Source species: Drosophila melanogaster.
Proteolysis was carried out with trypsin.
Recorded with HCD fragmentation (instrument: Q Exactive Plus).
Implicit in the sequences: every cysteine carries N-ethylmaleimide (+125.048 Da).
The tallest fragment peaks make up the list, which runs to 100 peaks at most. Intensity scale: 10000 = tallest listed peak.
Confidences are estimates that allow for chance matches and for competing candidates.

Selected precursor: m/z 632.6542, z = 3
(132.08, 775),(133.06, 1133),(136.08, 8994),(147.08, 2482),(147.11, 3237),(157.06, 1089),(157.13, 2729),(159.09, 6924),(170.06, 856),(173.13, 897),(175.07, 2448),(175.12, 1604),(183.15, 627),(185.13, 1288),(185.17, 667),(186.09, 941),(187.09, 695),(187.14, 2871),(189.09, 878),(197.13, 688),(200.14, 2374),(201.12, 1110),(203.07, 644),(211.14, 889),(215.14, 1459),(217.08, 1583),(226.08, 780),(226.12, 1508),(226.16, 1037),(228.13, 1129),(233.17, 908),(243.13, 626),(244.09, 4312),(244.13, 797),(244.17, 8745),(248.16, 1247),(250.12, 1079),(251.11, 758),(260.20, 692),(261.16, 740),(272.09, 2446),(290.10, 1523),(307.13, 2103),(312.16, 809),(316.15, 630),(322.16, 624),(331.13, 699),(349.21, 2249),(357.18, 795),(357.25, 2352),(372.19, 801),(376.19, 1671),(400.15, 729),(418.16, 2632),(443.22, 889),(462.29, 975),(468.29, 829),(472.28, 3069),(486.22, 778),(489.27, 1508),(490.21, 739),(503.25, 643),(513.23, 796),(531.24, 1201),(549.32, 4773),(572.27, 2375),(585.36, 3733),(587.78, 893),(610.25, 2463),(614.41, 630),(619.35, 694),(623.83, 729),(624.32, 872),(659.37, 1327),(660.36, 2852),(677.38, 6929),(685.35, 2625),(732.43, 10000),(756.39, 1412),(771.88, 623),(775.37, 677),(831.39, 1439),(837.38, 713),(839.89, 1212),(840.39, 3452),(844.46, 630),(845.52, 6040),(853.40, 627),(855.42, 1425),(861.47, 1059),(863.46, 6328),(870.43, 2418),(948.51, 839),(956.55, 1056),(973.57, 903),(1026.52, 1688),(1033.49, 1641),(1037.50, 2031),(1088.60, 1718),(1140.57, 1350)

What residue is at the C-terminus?
It is lysine (K).

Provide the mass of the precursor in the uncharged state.
Neutral mass: 1894.941 Da; formula: (m/z − 1.00728) × 3.

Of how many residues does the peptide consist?
Peptide length = 16 residues.

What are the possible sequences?
DKQAEIANYWQSLTTK
Assignment confidence: 99%

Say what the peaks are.
immonium Y (136.08), y1 (147.11), immonium W (159.09), b2-18 (226.12), b2 (244.13), y2 (248.16), y3 (349.21), b3 (372.19), b4 (443.22), y4 (462.29), y5 (549.32), b5 (572.27), y6-18 (659.37), y6-17 (660.36), y6 (677.38), b6 (685.35), b7 (756.39), b8-17 (853.40), y7 (863.46), b8 (870.43), y8 (1026.52), b9 (1033.49), y9 (1140.57)
Looks chimeric with: SSDQLFIDLPK (2+), giving b2 (175.07), y2 (244.17), b3 (290.10), y3 (357.25), b4 (418.16), y4 (472.28), b5 (531.24), y5 (585.36), y6 (732.43), y7 (845.52), y8 (973.57), y9 (1088.60)